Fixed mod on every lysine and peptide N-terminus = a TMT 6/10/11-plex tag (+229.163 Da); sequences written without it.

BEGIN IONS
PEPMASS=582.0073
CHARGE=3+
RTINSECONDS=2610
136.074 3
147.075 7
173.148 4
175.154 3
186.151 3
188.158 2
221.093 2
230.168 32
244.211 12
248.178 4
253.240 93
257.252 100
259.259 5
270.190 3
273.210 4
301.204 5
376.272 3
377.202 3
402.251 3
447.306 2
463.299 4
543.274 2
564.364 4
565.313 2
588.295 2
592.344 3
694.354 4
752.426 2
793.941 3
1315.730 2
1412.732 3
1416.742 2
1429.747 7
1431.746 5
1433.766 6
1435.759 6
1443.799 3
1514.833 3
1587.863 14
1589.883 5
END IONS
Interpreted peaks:
230.168: cleaved tag
301.204: b1
273.210: a1
694.354: b4
463.299: y2
592.344: y3
1443.799: y8
402.251: b2
376.272: y1
136.074: imm. Y
565.313: b3
Putative peptide: ATYETKESK 0.90
Chemical formula: C69[13C]12H133N14[15N]3O24
Monoisotopic mass: 1743.0023 Da
Precursor error: -1.3 ppm
Intensity explained: 17%
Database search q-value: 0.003
Precursor neutral mass: 1743.000 Da

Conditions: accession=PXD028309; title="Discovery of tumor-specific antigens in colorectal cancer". The origin of the sample is Homo sapiens. Sample details: material: cells; strain: RKO; clinical group: colorectal carcinoma; extract: MHC class I immunoprecipitation (W6/32); tmt channels: four technical replicates of one cell line (126-129). Proteins were digested with trypsin. The data come from Orbitrap Exploris 480.